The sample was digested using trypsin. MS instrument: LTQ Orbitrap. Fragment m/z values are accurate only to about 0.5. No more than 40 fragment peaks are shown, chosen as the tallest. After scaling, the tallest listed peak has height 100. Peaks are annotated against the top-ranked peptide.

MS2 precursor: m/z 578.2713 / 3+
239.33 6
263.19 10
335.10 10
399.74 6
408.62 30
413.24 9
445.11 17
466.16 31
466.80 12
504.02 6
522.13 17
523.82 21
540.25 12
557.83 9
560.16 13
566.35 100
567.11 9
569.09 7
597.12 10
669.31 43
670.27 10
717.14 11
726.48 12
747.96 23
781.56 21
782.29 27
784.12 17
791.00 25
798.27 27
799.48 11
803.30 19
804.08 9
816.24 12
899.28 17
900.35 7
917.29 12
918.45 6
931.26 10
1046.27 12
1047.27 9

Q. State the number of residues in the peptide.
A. 14 amino acid residues.

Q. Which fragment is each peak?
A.
- y5^2+ or b6-H2O^2+, 335.10
- y6-H2O^2+, 399.74
- y6^2+, 408.62
- y3, 445.11
- y7^2+, 466.16
- b5-H2O, 522.13
- y8^2+ or b9-H2O^2+, 523.82
- b5, 540.25
- y9^2+, 597.12
- y5, 669.31
- y5 isotope, 670.27
- b12^2+, 726.48
- y12^2+, 747.96
- b13^2+, 791.00
- y13^2+ or y6-H2O, 798.27
- y6, 816.24
- b8-H2O, 899.28
- b8-H2O isotope, 900.35
- b8, 917.29
- b8 isotope, 918.45
- y7, 931.26
- y8, 1046.27
- y8 isotope, 1047.27

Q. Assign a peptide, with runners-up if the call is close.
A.
1. HTTSIFDDFSHYEK(+6.02): 0.99